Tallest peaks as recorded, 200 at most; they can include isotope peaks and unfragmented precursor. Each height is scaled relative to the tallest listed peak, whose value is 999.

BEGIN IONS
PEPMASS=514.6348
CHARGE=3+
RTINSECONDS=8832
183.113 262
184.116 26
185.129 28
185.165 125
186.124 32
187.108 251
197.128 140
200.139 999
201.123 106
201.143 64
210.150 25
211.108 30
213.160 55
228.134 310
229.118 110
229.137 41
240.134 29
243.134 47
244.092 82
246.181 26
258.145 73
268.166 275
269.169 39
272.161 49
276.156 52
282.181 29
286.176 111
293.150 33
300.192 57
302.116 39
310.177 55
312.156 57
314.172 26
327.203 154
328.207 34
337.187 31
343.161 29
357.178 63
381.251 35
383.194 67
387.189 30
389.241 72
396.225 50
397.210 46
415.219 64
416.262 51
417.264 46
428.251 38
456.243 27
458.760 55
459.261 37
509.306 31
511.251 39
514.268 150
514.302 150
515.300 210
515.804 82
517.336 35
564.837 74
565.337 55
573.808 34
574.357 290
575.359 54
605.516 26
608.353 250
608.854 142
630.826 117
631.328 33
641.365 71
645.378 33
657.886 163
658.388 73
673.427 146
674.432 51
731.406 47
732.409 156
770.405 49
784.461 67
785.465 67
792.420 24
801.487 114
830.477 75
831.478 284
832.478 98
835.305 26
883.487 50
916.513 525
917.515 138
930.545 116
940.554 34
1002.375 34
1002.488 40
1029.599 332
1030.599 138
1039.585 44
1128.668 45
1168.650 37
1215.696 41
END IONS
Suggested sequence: NLVSVIDQVGKLEK [high]
Modifications: none | Share of listed intensity explained: 67% | Cleavages seen: 11 of 13 | Protein: Large ribosomal subunit protein uL10 (rplJ, Q8KG17) | Protein positions: 160-173 | Observed mass: 1540.883 Da | Residues the ladder does not order: N1-L2, E13-K14
Ion assignments: y2 +EK (276.16), y3 +L (389.24), y4 +K (517.34), y5 +G (574.36), y6 +V (673.43), y7 +Q (801.49), y8 +D (916.51), y8++ (458.76), y9 +I (1029.60), y10 +V (1128.67), y10++ (564.84), y11 +S (1215.70), y11++ (608.35), y12++ +V (657.89), b2 +NL (228.13), b3 +V (327.20), y2-H2O (258.15), y7-NH3 (784.46), b2-NH3 (211.11), b3-NH3 (310.18), b4-H2O (396.23), b4-NH3 (397.21), a2 (200.14), internal-LV-CO (185.17), internal-GK (186.12), internal-VS (187.11), internal-ID-CO (201.12), internal-LV (213.16), internal-ID (229.12), internal-LE (243.13), internal-DQ (244.09), internal-VSV-H2O (268.17), internal-LVS-H2O (282.18), internal-VSV (286.18), internal-LVS (300.19), internal-DQV (343.16), internal-IDQ (357.18), internal-SVID (415.22), internal-GKLE (428.25), internal-VIDQ (456.24), a2 isotope (201.14), b2 isotope (229.14), internal-VSV-H2O isotope (269.17), b3 isotope (328.21), y8++ isotope (459.26), y10++ isotope (565.34), y5 isotope (575.36), y11++ isotope (608.85), y12++ isotope (658.39), y6 isotope (674.43), y7-NH3 isotope (785.47), y8 isotope (917.52), y9 isotope (1030.60)

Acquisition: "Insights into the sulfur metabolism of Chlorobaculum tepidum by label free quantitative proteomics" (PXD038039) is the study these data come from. The sample was sourced from Chlorobaculum tepidum TLS. Recorded for this sample: material: whole cell lysate; time: 20 hours post incubation. The digesting enzyme was trypsin. MS/MS fragmentation: HCD.